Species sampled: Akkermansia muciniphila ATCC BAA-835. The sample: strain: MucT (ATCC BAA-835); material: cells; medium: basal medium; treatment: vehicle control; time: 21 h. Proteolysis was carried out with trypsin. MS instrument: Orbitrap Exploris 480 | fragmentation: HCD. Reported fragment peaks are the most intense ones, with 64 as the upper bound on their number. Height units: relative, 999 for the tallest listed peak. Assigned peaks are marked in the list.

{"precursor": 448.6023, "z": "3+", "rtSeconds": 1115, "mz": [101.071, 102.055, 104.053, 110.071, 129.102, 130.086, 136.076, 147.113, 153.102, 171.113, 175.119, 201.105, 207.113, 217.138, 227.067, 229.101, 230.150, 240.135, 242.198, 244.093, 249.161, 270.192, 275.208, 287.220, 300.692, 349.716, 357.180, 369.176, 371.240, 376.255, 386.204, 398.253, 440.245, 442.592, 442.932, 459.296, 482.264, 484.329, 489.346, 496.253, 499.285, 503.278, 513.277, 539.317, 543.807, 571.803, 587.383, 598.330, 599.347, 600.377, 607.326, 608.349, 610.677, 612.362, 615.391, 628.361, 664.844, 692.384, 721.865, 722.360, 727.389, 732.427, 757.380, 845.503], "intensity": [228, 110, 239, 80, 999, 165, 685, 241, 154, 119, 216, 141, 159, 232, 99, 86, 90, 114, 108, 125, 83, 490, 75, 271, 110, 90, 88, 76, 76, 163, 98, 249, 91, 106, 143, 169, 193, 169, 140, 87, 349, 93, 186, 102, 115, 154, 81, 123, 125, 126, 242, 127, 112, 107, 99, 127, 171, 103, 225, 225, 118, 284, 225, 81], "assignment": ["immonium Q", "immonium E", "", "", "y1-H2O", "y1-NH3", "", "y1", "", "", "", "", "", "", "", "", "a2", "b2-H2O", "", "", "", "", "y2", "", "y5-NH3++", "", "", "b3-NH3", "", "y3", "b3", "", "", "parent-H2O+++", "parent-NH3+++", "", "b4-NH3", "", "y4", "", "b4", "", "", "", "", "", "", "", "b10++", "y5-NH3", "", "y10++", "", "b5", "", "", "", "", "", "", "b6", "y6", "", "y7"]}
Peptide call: KEQLIDQLTKK
Match probability: 99%
Formula: C59H106N16O19 | Calculated mass: 1342.7820 Da | Mass error: +2.3 ppm | Share of listed intensity explained: 40% | Protein match: DNA-directed RNA polymerase subunit beta (rpoB, B2UQY2) | Species: Akkermansia muciniphila | Precursor neutral mass: 1342.785 Da | Order not fixed by the main ion series: E2-Q3